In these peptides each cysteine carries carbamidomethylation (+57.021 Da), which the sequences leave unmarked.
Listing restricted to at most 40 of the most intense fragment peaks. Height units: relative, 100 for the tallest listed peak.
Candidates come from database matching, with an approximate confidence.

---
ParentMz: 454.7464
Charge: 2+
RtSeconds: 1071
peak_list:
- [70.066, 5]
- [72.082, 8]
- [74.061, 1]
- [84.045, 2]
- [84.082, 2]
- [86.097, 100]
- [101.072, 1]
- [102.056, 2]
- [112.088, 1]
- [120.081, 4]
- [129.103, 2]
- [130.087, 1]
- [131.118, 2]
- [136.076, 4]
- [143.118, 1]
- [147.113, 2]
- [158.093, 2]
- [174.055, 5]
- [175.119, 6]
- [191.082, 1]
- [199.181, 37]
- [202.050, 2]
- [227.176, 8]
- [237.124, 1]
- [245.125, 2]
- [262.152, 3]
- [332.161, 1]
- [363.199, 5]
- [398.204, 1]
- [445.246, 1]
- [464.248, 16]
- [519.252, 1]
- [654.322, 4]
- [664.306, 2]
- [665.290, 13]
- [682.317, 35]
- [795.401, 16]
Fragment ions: 175.119 y1 +R | 262.152 y2 +S | 363.199 y3 +T | 464.248 y4 +T | 682.317 y5 +W[+31.9898] | 795.401 y6 +L | 398.204 y6(2+) | 227.176 b2 +LL | 445.246 b3 +W[+31.9898] | 158.093 y1-17 | 245.125 y2-17 | 664.306 y5-18 | 665.290 y5-17 | 199.181 a2 | 332.161 LW[+31.9898] internal | 74.061 imm T | 86.097 imm L/I | 112.088 imm R-17
Peptide candidates: {"LLW[+31.9898]TTSR": "highly likely, 90%"}
Chemical formula: C40H65N11O13 | Monoisotopic mass: 907.4763 Da | Explained intensity: 83% | Bond coverage: 6 of 6 | Observed mass: 907.478 Da

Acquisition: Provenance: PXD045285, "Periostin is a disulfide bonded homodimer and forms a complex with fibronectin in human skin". The biological material was derived from Homo sapiens. The sample: material: skin; fraction: lower gel band. Digested with trypsin. The mass spectrometer used was Orbitrap Eclipse, with HCD as the fragmentation method.